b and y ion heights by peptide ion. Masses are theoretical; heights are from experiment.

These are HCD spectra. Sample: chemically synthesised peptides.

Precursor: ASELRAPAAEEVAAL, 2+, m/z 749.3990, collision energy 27
- 132.1019 / 50 = y1+
- 203.1390 / 130 = y2+
- 274.1761 / 70 = y3+
- 288.1190 / 10 = b3+
- 373.2445 / 20 = y4+
- 434.2378 / 30 = b9++
- 498.7591 / 190 = b10++
- 557.3042 / 50 = b5+
- 563.2804 / 999 = b11++
- 612.8146 / 549 = b12++
- 628.3413 / 80 = b6+
- 648.3331 / 370 = b13++
- 683.8517 / 100 = b14++
- 725.3940 / 20 = b7+
- 796.4312 / 60 = b8+
- 867.4683 / 100 = b9+
- 996.5109 / 110 = b10+
- 1125.5535 / 340 = b11+
- 1224.6219 / 130 = b12+
- 1295.6591 / 80 = b13+
- 1366.6962 / 10 = b14+

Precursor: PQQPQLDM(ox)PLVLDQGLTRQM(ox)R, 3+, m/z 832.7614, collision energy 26
- 226.1186 / 370 = b2+
- 354.1772 / 500 = b3+
- 503.2665 / 70 = y8++
- 617.3221 / 20 = y10++
- 692.3726 / 20 = b6+
- 771.9247 / 70 = y13++
- 807.3995 / 20 = b7+
- 845.4424 / 120 = y14++
- 902.9559 / 90 = y15++
- 959.4979 / 70 = y16++
- 1005.5258 / 40 = y8+
- 1023.5272 / 40 = y17++
- 1024.0356 / 20 = b18++
- 1072.0536 / 999 = y18++
- 1136.0829 / 200 = y19++

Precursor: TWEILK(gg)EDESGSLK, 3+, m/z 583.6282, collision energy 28
- 147.1128 / 160 = y1+
- 260.1969 / 90 = y2+
- 288.1343 / 939 = b2+
- 347.2289 / 50 = y3+
- 404.2504 / 110 = y4+
- 417.1768 / 400 = b3+
- 491.2824 / 260 = y5+
- 530.2609 / 150 = b4+
- 553.7698 / 669 = y9++
- 610.3119 / 999 = y10++
- 620.3250 / 230 = y6+
- 643.3450 / 60 = b5+
- 666.8539 / 350 = y11++
- 731.3752 / 769 = y12++
- 735.3519 / 659 = y7+
- 824.4149 / 170 = y13++
- 864.3945 / 809 = y8+
- 885.4828 / 40 = b6+
- 1106.5323 / 320 = y9+
- 1219.6165 / 150 = y10+

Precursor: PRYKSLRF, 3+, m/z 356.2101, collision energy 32
- 166.0863 / 220 = y1+
- 254.1611 / 729 = b2+
- 273.1634 / 130 = b4++
- 316.6794 / 40 = b5++
- 322.1874 / 250 = y2+
- 417.2245 / 110 = b3+
- 435.2714 / 360 = y3+
- 485.2851 / 130 = y7++
- 522.3035 / 999 = y4+
- 545.3195 / 170 = b4+
- 650.3984 / 80 = y5+
- 813.4617 / 30 = y6+

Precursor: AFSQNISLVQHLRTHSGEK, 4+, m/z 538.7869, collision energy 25
- 147.1128 / 40 = y1+
- 219.1128 / 230 = b2+
- 276.1554 / 10 = y2+
- 306.1448 / 30 = b3+
- 420.2089 / 20 = y4+
- 431.2337 / 30 = y11+++
- 434.2034 / 20 = b4+
- 468.9284 / 20 = y12+++
- 497.9391 / 80 = y13+++
- 532.6266 / 50 = b14+++
- 532.7834 / 80 = y9++
- 535.6337 / 60 = y14+++
- 548.2463 / 50 = b5+
- 573.6481 / 80 = y15+++
- 596.8127 / 120 = y10++
- 616.3342 / 120 = y16+++
- 645.3449 / 999 = y17+++
- 646.3469 / 170 = y11++
- 661.3304 / 20 = b6+
- 669.3449 / 30 = b18+++
- 694.3677 / 90 = y18+++
- 702.8890 / 150 = y12++
- 746.4050 / 809 = y13++
- 802.9470 / 130 = y14++
- 859.9684 / 569 = y15++

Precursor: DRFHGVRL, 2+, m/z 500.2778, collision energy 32
- 132.1019 / 110 = y1+
- 272.1353 / 120 = b2+
- 278.6350 / 40 = b4++
- 288.2030 / 20 = y2+
- 291.1795 / 90 = y5++
- 307.1457 / 120 = b5++
- 356.6799 / 50 = b6++
- 364.7137 / 50 = y6++
- 387.2714 / 20 = y3+
- 419.2037 / 30 = b3+
- 434.7305 / 220 = b7++
- 442.7643 / 999 = y7++
- 444.2929 / 130 = y4+
- 556.2626 / 70 = b4+
- 581.3518 / 190 = y5+
- 613.2841 / 80 = b5+
- 712.3525 / 130 = b6+
- 728.4202 / 250 = y6+

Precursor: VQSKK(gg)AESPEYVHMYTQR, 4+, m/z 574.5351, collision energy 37
- 175.1190 / 180 = y1+
- 228.1343 / 140 = b2+
- 303.1775 / 50 = y2+
- 404.2252 / 140 = y3+
- 418.1976 / 430 = y6++
- 441.8765 / 80 = y10+++
- 467.7318 / 40 = y7++
- 549.2635 / 140 = y8++
- 567.2885 / 579 = y4+
- 613.7848 / 80 = y9++
- 662.3112 / 360 = y10++
- 690.0021 / 50 = y16+++
- 698.3290 / 869 = y5+
- 705.8271 / 160 = y11++
- 770.3484 / 80 = y12++
- 805.8670 / 110 = y13++
- 835.3879 / 999 = y6+
- 926.9360 / 60 = y14++
- 934.4564 / 340 = y7+
- 1097.5197 / 210 = y8+
- 1098.5288 / 120 = y17++
- 1226.5623 / 100 = y9+
- 1323.6150 / 110 = y10+
- 1410.6471 / 50 = y11+

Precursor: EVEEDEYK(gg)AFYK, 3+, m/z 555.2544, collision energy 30
- 147.1128 / 380 = y1+
- 229.1183 / 100 = b2+
- 310.1761 / 589 = y2+
- 358.1609 / 30 = b3+
- 385.7134 / 200 = y5++
- 457.2445 / 410 = y3+
- 467.2451 / 280 = y6++
- 528.2817 / 999 = y4+
- 531.7664 / 30 = y7++
- 589.2798 / 150 = y8++
- 602.2304 / 50 = b5+
- 653.8011 / 80 = y9++
- 718.3224 / 100 = y10++
- 767.8566 / 20 = y11++
- 770.4196 / 440 = y5+
- 933.4828 / 330 = y6+
- 1062.5255 / 90 = y7+
- 1177.5524 / 130 = y8+